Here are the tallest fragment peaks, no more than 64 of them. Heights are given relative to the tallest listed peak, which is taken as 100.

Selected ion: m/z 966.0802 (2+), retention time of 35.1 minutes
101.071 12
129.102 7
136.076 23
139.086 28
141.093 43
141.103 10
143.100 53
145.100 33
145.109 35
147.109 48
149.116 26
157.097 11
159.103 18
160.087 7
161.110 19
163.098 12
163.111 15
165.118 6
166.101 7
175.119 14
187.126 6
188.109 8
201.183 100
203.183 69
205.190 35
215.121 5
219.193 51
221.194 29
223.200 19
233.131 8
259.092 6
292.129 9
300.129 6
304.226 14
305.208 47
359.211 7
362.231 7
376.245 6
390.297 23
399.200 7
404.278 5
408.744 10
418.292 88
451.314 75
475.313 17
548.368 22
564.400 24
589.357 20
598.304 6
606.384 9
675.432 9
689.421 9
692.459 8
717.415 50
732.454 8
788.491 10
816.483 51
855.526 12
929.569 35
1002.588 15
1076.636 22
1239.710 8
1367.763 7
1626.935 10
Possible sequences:
* (+304.21)-IGNQVIFYQLK(+304.21) (high)
Modifications: an iTRAQ 8-plex tag on the N-terminus and an iTRAQ 8-plex tag on K11 | Molecular formula: C77[13C]14H147N21[15N]2O22 | Precursor error: -2.2 ppm | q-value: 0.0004 | Taxon: Microcystis aeruginosa | Order taken from the database: none
Annotated peaks: 451.314 y1 | 564.400 y2 | 692.459 y3 | 855.526 y4 | 1002.588 y5 | 418.292 b1 | 475.313 b2 | 589.357 b3 | 717.415 b4 | 816.483 b5 | 929.569 b6 | 1076.636 b7 | 1239.710 b8 | 1367.763 b9 | 675.432 y3-NH3 | 390.297 a1 | 689.421 a4 | 788.491 a5 | 300.129 internal-GNQ | 399.200 internal-GNQV | 101.071 imm. Q | 136.076 imm. Y

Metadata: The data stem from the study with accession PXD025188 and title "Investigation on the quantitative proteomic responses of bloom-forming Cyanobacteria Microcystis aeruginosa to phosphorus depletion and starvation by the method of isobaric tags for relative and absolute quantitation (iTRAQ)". The sample comes from Microcystis aeruginosa. Cells ground in liquid nitrogen, TCA/acetone precipitation, SDT lysis, FASP trypsin digestion, 8-plex iTRAQ labelling, pooled, SCX fractionation into 15 fractions, C18 nanoLC-MS/MS (60 min) on Q Exactive, positive mode, top-10 HCD. Sample conditions: strain: FACHB-905; material: cells; medium: BG-11 with varied phosphorus; time: 7 days; mixed conditions: phosphorus 5.4 mg/L (2 replicates), 0.054 mg/L (3 replicates), 0 mg/L (3 replicates); fraction: SCX fraction 5. The digestion used trypsin. Recorded with HCD fragmentation (instrument: Q Exactive HF).